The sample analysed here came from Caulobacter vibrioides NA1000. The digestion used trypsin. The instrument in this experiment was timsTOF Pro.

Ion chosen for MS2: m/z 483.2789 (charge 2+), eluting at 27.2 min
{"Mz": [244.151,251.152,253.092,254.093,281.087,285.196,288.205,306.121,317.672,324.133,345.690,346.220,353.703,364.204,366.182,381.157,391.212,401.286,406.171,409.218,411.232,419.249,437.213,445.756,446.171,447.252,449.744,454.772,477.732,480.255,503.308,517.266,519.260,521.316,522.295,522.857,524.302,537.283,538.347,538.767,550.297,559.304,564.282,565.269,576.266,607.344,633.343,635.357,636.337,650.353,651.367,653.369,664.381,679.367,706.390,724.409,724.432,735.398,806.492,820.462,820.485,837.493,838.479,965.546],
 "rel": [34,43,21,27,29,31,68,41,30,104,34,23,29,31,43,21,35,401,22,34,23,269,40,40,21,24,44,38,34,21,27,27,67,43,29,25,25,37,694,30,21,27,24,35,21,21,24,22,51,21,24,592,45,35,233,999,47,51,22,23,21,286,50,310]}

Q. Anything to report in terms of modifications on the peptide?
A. None to report.

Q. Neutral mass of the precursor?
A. First m/z − 1.00728, then × 2: 964.543 Da.

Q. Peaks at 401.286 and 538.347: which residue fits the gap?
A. The interval measures 137.061 and matches histidine (H), residue mass 137.059.

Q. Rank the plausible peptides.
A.
  GALADHILR (confident, 99%)

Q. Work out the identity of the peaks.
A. int HI (251.152); int DH (253.092); y2 (288.205); int ADH (324.133); y6-H2O(2+) (353.703); y3 (401.286); y7(2+) (419.249); int LADH (437.213); y8-H2O(2+) (445.756); y8(2+) (454.772); y4-NH3 (521.316); y4 (538.347); b6 (565.269); y5-H2O (635.357); y5-NH3 (636.337); y5 (653.369); y6-H2O (706.390); y6 (724.409); y7-NH3 (820.462); y7 (837.493); precursor (965.546)

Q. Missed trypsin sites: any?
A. Zero.